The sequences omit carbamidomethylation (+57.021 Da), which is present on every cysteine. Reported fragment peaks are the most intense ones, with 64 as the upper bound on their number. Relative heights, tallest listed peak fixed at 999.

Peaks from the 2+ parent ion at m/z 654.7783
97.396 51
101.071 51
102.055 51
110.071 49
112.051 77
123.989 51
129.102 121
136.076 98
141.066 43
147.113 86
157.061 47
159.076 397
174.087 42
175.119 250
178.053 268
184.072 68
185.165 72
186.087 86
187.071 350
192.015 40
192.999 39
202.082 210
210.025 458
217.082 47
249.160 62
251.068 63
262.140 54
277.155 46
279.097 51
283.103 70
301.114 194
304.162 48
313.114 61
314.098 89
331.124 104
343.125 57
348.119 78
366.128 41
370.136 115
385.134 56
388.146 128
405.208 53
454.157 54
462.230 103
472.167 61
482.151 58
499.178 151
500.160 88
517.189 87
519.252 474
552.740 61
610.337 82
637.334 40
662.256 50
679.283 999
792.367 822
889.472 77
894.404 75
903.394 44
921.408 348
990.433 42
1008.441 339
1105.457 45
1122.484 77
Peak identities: 175.119 y1, 304.162 y2, 405.208 y3, 462.230 y4, 519.252 y5, 679.283 y6, 792.367 y7, 921.408 y8, 1008.441 y9, 1122.484 y10, 187.071 b2, 301.114 b3, 388.146 b4, 517.189 b5, 662.256 y6-NH3, 903.394 y8-H2O, 990.433 y9-H2O, 1105.457 y10-NH3, 552.740 y10-H2O++, 283.103 b3-H2O, 370.136 b4-H2O, 499.178 b5-H2O, 500.160 b5-NH3, 159.076 a2, 174.087 int. NS-CO, 184.072 int. NS-H2O, 186.087 int. AN, 202.082 int. NS, 217.082 int. SE, 313.114 int. NSE-H2O, 331.124 int. NSE, 102.055 Imm-E
Possible identities:
1) DANSEICGGTER	0.99
Modified residues: only the fixed ones
Matched intensity: 70%
Bonds covered: 10 of 11
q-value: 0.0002
Measured neutral mass: 1307.542 Da
Order not shown by the fragments: D1-A2

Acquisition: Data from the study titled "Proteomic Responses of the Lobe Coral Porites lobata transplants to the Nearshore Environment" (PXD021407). Species: Porites lobata. Recorded for this sample: material: coral fragment; extract: host S9 post-mitochondrial protein fraction, tryptic digest. Proteins were digested with trypsin. Instrument: Q Exactive; fragmentation: HCD.